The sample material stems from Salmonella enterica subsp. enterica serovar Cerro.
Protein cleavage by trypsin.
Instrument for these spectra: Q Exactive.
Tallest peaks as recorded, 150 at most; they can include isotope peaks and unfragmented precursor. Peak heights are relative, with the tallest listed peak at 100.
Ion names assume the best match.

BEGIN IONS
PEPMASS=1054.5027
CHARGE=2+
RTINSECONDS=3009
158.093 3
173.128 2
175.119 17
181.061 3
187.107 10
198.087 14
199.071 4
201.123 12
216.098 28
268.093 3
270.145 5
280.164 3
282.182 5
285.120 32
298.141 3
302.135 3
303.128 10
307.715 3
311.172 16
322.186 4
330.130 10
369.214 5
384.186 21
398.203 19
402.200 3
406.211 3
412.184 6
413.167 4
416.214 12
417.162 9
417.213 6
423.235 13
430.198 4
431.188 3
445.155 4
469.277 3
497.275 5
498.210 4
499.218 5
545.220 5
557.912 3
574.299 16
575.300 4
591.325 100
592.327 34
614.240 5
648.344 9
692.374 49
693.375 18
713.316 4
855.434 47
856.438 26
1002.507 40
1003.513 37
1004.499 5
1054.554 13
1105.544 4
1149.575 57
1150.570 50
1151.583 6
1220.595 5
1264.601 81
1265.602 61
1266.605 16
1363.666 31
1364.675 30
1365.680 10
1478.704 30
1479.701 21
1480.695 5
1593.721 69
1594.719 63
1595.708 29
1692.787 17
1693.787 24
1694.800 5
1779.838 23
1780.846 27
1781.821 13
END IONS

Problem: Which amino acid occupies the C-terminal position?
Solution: R = arginine.

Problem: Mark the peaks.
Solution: 158.093 (y1-NH3); 173.128 (a2); 175.119 (y1); 187.107 (internal SV); 198.087 (internal SQ-H2O); 201.123 (b2); 216.098 (internal SQ); 270.145 (internal TPA); 285.120 (internal SQS-H2O); 302.135 (internal SVD); 303.128 (internal SQS); 311.172 (b3-H2O); 322.186 (y2); 330.130 (internal VDD); 398.203 (b4-H2O); 402.200 (internal SQSV); 406.211 (y3-NH3); 412.184 (internal FYT); 416.214 (b4); 417.162 (internal SVDD); 417.213 (internal PATF); 423.235 (y3); 445.155 (internal DDVD); 497.275 (b5-H2O); 574.299 (y5-NH3); 575.300 (y5-NH3 13C); 591.325 (y5); 592.327 (y5 13C); 692.374 (y6); 693.375 (y6 13C); 855.434 (y7); 856.438 (y7 13C); 1002.507 (y8); 1003.513 (y8 13C); 1149.575 (y9); 1150.570 (y9 13C); 1151.583 (y9 13C2); 1264.601 (y10); 1265.602 (y10 13C); 1266.605 (y10 13C2); 1363.666 (y11); 1364.675 (y11 13C); 1365.680 (y11 13C2); 1478.704 (y12); 1479.701 (y12 13C); 1480.695 (y12 13C2); 1593.721 (y13); 1594.719 (y13 13C); 1692.787 (y14); 1693.787 (y14 13C); 1694.800 (y14 13C2); 1779.838 (y15); 1780.846 (y15 13C)

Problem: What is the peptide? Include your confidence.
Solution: ISQSVDDVDFFYTPATFR, confident, 99%

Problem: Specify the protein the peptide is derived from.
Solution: CDP-diacylglycerol--serine O-phosphatidyltransferase (pssA, A0A2T9QD05), residues 20 to 37; it is shared, with other genes numbering 1.